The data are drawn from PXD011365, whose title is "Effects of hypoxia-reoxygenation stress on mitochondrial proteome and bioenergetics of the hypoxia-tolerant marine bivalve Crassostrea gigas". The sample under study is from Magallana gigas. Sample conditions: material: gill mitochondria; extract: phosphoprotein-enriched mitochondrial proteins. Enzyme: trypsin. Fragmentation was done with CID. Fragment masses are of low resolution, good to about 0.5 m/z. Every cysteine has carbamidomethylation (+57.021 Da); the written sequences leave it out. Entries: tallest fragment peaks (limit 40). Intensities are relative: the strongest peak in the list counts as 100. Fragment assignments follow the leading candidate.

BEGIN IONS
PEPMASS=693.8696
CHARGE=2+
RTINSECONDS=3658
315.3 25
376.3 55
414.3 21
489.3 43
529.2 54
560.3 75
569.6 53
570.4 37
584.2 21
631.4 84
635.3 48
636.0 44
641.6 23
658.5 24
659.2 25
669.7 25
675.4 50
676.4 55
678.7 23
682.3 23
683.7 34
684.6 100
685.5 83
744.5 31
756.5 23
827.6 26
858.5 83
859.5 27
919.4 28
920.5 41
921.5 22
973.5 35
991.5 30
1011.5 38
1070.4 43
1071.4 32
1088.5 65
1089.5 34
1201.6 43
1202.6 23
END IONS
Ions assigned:
| m/z | ion |
|---|---|
| 684.6 | p-H2O 2+ |
| 631.4 | y6 |
| 858.5 | y8 |
| 560.3 | y5 |
| 1088.5 | y10 |
| 376.3 | y3 |
| 529.2 | b5 |
| 489.3 | y4 |
| 1201.6 | y11 |
| 1011.5 | b10 |
| 973.5 | y9 |
| 1089.5 | y10 M+1 |
| 744.5 | y7 |
| 859.5 | y8 M+1 |
| 827.6 | b8 |
| 756.5 | b7 |
| 1202.6 | y11 M+1 |
| 414.3 | b4 |
Peptide: GKIDDNLAAISNR (prob. 0.99)
Mods: none; Chemical formula: C57H99N19O21; Theoretical neutral mass: 1385.7263 Da; Share of listed intensity explained: 52%; Bonds covered: 9 of 12; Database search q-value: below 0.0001; Order not fixed by the main ion series: G1-K2, S11-R13